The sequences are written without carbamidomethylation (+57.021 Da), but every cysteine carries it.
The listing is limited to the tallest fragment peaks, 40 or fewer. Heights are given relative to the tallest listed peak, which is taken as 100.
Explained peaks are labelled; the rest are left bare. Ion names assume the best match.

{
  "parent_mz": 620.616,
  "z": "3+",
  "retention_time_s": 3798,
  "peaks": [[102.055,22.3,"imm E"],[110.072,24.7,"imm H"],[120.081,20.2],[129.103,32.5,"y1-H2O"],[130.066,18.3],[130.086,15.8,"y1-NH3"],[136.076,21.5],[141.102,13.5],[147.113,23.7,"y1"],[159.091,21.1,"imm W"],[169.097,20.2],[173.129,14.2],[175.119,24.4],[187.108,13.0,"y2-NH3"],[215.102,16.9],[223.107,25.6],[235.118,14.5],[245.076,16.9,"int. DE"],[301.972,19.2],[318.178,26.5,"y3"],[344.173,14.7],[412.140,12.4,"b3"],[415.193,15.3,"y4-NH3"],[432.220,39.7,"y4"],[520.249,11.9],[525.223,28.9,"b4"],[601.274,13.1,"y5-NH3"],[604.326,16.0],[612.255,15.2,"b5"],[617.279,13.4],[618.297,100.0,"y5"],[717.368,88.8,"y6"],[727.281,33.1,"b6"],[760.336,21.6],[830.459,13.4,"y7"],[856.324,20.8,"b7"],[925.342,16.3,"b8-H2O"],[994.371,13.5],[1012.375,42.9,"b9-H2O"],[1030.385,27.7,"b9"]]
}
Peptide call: HNCLSDESSIVWNNGK
Assignment confidence: confident, 99%
Theoretical neutral mass: 1858.8268 Da; Bond coverage: 11 of 15; From protein: Protein C2-DOMAIN ABA-RELATED 10 (CAR10, Q9ZVF1); Species: Arabidopsis thaliana; Neutral mass: 1858.826 Da

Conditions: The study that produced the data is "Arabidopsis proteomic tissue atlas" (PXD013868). Source species: Arabidopsis thaliana. For digestion, trypsin was used. Run on Q Exactive HF, fragmented with HCD.